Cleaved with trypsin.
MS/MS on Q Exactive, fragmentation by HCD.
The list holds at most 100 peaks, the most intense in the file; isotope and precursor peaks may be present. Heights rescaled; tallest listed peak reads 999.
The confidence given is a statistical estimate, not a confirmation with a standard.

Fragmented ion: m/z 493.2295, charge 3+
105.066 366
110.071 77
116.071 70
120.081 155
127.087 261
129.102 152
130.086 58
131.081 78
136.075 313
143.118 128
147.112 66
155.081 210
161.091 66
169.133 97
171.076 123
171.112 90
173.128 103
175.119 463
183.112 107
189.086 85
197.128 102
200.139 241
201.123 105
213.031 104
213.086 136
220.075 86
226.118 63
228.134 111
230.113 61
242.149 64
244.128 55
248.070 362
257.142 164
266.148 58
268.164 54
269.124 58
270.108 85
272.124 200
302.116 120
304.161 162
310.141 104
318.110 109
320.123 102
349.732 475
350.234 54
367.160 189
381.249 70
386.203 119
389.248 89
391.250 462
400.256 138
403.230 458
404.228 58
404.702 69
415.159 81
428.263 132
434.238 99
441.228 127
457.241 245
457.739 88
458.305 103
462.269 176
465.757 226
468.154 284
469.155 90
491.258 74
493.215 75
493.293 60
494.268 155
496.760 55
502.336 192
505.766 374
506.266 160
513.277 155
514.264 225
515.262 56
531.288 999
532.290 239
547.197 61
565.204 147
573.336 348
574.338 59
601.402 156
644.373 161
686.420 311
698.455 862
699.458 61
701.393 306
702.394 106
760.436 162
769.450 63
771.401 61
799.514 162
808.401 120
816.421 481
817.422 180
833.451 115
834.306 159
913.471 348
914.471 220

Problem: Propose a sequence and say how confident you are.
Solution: SC[Carbamidomethyl]YGPPN[Deamidated]GIQVER
Assignment confidence: 99%

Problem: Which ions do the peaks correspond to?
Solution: imm(Y) 136.075, y1 175.119, a2 220.075, b2 248.070, y4-H2O^2 257.142, y4^2 266.148, internal PN[Deamidated]G 270.108, y2 304.161, internal PPN[Deamidated] 310.141, internal GPPN[Deamidated] 367.160, y3-NH3 386.203, y3 403.230, y8^2 457.241, y8^2 M+1 457.739, b4 468.154, b4 M+1 469.155, y9-H2O^2 496.760, y9^2 505.766, y9^2 M+1 506.266, y4-H2O 513.277, y4-NH3 514.264, y4 531.288, y4 M+1 532.290, b5-H2O 547.197, b5 565.204, y5 644.373, y6 701.393, y6 M+1 702.394, y7 816.421, y7 M+1 817.422, b8 834.306, y8 913.471, y8 M+1 914.471

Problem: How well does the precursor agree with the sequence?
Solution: Expected m/z 493.2295; deviation 0.0 ppm.

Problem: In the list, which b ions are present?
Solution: b2, b4, b5 and b8.